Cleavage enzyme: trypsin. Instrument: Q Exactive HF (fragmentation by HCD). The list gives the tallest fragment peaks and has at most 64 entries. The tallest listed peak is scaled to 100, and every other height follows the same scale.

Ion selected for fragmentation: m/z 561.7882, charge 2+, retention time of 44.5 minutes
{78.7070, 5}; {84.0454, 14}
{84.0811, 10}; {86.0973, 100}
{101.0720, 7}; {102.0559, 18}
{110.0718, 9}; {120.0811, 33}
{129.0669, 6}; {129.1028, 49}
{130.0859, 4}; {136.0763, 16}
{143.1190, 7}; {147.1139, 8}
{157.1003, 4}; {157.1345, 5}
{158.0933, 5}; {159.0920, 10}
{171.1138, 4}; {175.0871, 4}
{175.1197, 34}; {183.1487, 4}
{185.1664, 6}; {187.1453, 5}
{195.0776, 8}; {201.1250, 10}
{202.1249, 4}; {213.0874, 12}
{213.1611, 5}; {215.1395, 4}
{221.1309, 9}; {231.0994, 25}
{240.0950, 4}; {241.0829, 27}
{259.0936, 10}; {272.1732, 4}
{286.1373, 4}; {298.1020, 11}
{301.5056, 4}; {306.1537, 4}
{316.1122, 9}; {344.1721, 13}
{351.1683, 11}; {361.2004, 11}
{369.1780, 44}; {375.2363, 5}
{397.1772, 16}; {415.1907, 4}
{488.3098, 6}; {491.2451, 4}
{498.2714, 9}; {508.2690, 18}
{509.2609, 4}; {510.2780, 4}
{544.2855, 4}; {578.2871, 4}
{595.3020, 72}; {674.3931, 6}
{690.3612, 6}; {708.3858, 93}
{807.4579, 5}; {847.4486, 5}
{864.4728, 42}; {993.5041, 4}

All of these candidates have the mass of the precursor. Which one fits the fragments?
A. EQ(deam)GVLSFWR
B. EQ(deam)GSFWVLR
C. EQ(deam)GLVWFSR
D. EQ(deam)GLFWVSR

The peptide is EQ(deam)GVLSFWR (A). Count of matched b and y ions: 9 for A, 6 for B, 7 for C and 6 for D.

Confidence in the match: 98%
Fragment matches: imm(L/I) = 86.0973, y5 = 708.3858, y4 = 595.3020, y7 = 864.4728, y1 = 175.1197, imm(F) = 120.0811, b2-18 = 241.0829, a2 = 231.0994, a1 = 102.0559, y3 = 508.2690, b4-18 = 397.1772, imm(E-18) = 84.0454, y2-17 = 344.1721, b3-18 = 298.1020, y2 = 361.2004, int(LS) = 201.1250, b2 = 259.0936, imm(W) = 159.0920, b3 = 316.1122, int(VL-28) = 185.1664, y1-17 = 158.0933, y7-17 = 847.4486, y6 = 807.4579, int(VL) = 213.1611, y3-17 = 491.2451